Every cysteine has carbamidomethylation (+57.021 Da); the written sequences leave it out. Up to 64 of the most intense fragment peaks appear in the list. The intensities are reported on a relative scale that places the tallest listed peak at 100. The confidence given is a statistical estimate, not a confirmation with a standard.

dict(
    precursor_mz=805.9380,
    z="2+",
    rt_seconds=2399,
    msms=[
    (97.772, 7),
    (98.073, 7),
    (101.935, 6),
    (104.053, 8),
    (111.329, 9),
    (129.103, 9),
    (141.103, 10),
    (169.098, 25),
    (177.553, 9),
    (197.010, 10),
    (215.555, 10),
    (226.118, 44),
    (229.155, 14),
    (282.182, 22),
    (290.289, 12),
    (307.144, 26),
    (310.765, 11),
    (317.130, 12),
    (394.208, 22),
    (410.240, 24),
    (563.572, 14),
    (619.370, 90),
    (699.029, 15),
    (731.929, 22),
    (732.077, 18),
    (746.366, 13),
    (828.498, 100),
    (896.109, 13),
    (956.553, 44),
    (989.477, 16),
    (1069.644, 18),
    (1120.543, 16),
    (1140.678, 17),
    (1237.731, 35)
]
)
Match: GCGVPAIQP(+15.99)VLSGLAR
Estimated confidence: very weak, 35%
Close rivals: none
Neutral mass: 1609.861 Da
Peaks accounted for:
int PA-28	141.103
int PA	169.098
int PAI	282.182
int CGV	317.130
int PAIQ	410.240
y_12(2+)	619.370
y_8	828.498
y_9	956.553
y_10	1069.644
y_11	1140.678
y_12	1237.731

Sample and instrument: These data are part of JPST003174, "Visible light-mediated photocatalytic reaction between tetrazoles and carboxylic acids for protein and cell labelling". Digestion: trypsin. Fragmentation by HCD.